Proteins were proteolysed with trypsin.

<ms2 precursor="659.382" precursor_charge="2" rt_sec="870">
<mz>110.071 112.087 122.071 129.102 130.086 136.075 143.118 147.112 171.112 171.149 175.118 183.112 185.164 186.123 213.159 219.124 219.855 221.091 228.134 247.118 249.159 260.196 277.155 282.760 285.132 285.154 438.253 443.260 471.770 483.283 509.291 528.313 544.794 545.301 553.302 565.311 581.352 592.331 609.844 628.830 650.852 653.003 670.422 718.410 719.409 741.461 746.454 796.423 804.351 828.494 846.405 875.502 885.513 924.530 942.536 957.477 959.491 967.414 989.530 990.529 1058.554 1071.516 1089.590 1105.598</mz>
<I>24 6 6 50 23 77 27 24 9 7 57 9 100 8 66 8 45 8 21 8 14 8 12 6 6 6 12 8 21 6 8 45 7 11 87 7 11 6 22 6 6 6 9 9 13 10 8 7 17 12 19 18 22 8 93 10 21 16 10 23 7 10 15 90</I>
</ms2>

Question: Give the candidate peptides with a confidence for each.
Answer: VLYGGSAK(me)PGNIK
P(correct): 90%

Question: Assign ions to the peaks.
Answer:
  129.102 y1-H2O
  130.086 y1-NH3
  136.075 imm. Y
  147.112 y1
  185.164 a2
  213.159 b2
  221.091 internal YG
  228.134 internal NI
  249.159 internal LY-CO
  260.196 y2
  277.155 internal LY
  285.154 internal GNI
  443.260 y9^2+
  471.770 y10^2+
  528.313 y5
  544.794 y11-NH3^2+
  553.302 y11^2+
  609.844 y12^2+
  670.422 y6
  741.461 y7
  828.494 y8
  885.513 y9
  924.530 y10-H2O
  942.536 y10
  1058.554 b11
  1105.598 y11

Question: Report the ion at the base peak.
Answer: The signal at m/z 185.164 corresponds to a2, namely the first 2 residues (VL), charge 1+, minus CO.

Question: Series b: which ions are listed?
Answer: b2 and b11.

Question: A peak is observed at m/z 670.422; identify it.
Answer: m/z 670.422 represents y6, namely the last 6 residues (KPGNIK), charge 1+.

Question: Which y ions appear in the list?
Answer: y1, y2, y5, y6, y7, y8, y9, y10, y11 and y12.